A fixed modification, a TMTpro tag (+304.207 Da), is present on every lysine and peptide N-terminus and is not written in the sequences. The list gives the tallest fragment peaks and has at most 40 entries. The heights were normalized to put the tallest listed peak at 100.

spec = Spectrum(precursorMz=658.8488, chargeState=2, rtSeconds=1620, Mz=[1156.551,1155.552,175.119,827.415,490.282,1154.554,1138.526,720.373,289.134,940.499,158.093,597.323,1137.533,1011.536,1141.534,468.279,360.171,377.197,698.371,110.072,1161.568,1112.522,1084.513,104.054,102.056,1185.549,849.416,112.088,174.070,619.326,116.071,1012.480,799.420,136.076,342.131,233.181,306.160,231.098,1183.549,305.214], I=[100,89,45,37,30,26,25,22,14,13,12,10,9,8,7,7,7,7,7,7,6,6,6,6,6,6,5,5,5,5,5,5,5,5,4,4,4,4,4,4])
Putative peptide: YETELAMR - secure
Molecular formula: C51[13C]7H94N12[15N]2O18S
Calculated mass: 1315.6767 Da
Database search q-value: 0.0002
Organism: Mus musculus
Measured neutral mass: 1315.683 Da
Labelled peaks:
imm(E): 102.056
imm(M): 104.054
imm(R-NH3): 112.088
imm(Y): 136.076
y1-NH3: 158.093
y1: 175.119
int. ET: 231.098
y2-NH3: 289.134
intact tag: 305.214
y2: 306.160
y3-NH3: 360.171
y3: 377.197
b1: 468.279
y4: 490.282
b2: 597.323
y5: 619.326
b3: 698.371
y6: 720.373
a4: 799.420
b4: 827.415
y7: 849.416
b5: 940.499
b6: 1011.536

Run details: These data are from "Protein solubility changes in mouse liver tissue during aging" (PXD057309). The material is from Mus musculus. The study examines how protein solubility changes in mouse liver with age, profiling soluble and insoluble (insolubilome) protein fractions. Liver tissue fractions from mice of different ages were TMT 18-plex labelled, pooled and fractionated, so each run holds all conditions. Experimental condition: run type: fraction series; material: liver; fraction: 22. Proteins were proteolysed with trypsin. Instrument: Orbitrap Exploris 480; fragmentation: HCD.